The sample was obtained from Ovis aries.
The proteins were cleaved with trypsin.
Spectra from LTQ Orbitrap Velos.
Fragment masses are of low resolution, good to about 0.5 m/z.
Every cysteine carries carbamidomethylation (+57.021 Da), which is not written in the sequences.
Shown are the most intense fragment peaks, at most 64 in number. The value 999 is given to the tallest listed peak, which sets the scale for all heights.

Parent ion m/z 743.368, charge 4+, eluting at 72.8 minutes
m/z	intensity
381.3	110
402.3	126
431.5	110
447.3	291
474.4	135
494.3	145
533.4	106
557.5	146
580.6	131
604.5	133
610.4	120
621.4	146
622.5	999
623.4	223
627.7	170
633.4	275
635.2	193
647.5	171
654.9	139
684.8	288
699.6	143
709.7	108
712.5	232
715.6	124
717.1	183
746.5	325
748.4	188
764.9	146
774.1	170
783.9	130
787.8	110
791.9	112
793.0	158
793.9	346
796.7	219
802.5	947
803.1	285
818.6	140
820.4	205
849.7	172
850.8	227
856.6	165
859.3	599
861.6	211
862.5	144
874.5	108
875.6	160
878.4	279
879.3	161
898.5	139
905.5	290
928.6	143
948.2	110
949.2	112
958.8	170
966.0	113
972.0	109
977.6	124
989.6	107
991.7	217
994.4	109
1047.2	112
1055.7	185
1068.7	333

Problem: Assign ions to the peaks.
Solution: y4 (402.3) | y5 +M (533.4) | y6 +N (647.5) | y7 +T (748.4) | y8 +L (861.6) | y9 +Q (989.6) | y13++ (717.1) | y14++ +N (774.1) | y15++ +G (802.5) | y16++ +L (859.3) | b5 (622.5) | b8 +PGE (905.5) | b9 +Y (1068.7) | b16++ (948.2) | b17++ +S (991.7) | b18++ +Q (1055.7) | b5 isotope (623.4) | y8 isotope (862.5)

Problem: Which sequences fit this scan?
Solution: KYCGIPGEYWLGNDKISQLTNMGPTK - 99%

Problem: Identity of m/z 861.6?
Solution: m/z 861.6 is due to y8, that is, the last 8 residues (LTNMGPTK), charge 1+.

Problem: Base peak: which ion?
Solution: m/z 622.5, ion b5, the first 5 residues (KYCGI), charge 1+.

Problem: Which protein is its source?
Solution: Fibrinogen beta chain (JEQ12_007054, A0A836CUX2), residues 317 to 342 (shared; other genes: 1).

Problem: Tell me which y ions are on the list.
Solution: y4, y5, y6, y7, y8, y9, y13, y14, y15 and y16.